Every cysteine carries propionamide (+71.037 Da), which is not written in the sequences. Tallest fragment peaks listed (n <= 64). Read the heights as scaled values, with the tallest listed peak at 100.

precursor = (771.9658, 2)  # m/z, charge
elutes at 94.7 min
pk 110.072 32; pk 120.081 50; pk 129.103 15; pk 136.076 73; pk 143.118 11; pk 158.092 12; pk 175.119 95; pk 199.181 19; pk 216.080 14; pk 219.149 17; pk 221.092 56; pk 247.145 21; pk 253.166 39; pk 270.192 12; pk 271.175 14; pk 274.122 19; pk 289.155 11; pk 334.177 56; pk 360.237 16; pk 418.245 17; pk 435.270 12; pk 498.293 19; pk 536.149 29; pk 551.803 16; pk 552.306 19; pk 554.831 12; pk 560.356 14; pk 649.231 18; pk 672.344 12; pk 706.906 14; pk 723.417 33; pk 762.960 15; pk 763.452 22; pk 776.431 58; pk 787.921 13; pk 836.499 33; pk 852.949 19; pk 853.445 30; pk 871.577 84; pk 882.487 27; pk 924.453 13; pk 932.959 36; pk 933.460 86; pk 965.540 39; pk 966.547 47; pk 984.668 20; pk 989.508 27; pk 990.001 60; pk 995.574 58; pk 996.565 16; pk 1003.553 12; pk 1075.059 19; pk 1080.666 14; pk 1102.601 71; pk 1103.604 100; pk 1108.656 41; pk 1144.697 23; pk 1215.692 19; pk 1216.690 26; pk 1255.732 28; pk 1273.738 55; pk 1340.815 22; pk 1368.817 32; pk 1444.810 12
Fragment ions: 175.119 -> y1, 435.270 -> y3, 1144.697 -> y9, 1273.738 -> y10, 270.192 -> b2, 1108.656 -> b9, 554.831 -> b9++, 1255.732 -> b10, 1368.817 -> b11, 158.092 -> y1-NH3, 271.175 -> y2-NH3, 418.245 -> y3-NH3, 706.906 -> y11-NH3++, 253.166 -> b2-NH3, 1080.666 -> a9, 1340.815 -> a11, 762.960 -> parent-H2O++, 763.452 -> parent-NH3++, 120.081 -> imm. F
Peptide call: LRECLPLIVFLR 90%
Modifications: only the fixed ones
Error: +3.5 ppm
Intensity explained: 27%
Bond coverage: 5 of 11
Precursor neutral mass: 1541.917 Da
Order not fixed by the main ion series: L1-R2, C4-V9

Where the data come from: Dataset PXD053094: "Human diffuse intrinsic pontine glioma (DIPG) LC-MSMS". The biological source of the sample is Homo sapiens. Recorded for this sample: material: anti-Flag immunoprecipitate from whole-cell lysate; extract: Flag affinity pull-down, SDS-PAGE gel bands. Digestion protease: trypsin. Acquired on Q Exactive HF with HCD.